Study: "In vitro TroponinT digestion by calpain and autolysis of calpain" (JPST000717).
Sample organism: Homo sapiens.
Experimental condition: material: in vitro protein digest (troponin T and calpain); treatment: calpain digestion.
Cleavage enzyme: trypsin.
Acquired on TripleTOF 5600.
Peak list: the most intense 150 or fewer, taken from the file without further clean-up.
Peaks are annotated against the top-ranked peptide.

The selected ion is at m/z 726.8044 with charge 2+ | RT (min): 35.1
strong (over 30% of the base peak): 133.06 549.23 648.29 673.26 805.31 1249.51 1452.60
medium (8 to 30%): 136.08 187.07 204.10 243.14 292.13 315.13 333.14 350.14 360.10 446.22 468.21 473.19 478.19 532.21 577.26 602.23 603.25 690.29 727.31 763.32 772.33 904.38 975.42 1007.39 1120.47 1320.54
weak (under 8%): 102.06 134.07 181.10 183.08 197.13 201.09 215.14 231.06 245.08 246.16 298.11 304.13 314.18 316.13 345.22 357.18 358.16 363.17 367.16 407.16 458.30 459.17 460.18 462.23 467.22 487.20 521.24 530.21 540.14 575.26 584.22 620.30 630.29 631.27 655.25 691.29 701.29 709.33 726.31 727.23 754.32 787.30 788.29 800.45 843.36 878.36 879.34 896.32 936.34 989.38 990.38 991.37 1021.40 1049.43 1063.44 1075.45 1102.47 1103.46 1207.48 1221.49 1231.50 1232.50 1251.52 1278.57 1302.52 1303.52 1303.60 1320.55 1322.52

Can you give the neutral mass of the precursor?
Using (m/z − 1.00728) × 2, the mass is 1451.594 Da.

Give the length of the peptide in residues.
Its length is 13 residues.

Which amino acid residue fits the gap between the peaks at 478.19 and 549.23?
The interval measures 71.04 and matches alanine (A), residue mass 71.04.

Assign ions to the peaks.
[(204.10, "y2"), (333.14, "y3"), (446.22, "y4"), (575.26, "y5"), (690.29, "y6"), (805.31, "y7"), (904.38, "y8"), (975.42, "y9"), (187.07, "b2"), (350.14, "b3"), (478.19, "b4"), (549.23, "b5"), (648.29, "b6"), (763.32, "b7"), (878.36, "b8"), (1007.39, "b9"), (1120.47, "b10"), (1249.51, "b11"), (1320.55, "b12"), (315.13, "y3-H2O"), (673.26, "y6-NH3"), (787.30, "y7-H2O"), (788.29, "y7-NH3"), (460.18, "b4-H2O"), (630.29, "b6-H2O"), (631.27, "b6-NH3"), (989.38, "b9-H2O"), (1102.47, "b10-H2O"), (1231.50, "b11-H2O"), (1302.52, "b12-H2O"), (620.30, "a6"), (1452.60, "p"), (358.16, "int DEI"), (360.10, "int DDE"), (363.17, "int YQA"), (459.17, "int VDDE"), (462.23, "int YQAV"), (473.19, "int DDEI"), (487.20, "int DEIE"), (691.29, "y6 iso1"), (990.38, "b9-H2O iso1"), (1103.46, "b10-H2O iso1"), (1232.50, "b11-H2O iso1"), (1303.52, "b12-H2O iso1")]

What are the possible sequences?
ADYQAVDDEIEAN
Conf.: 0.99
Close rivals: none in contention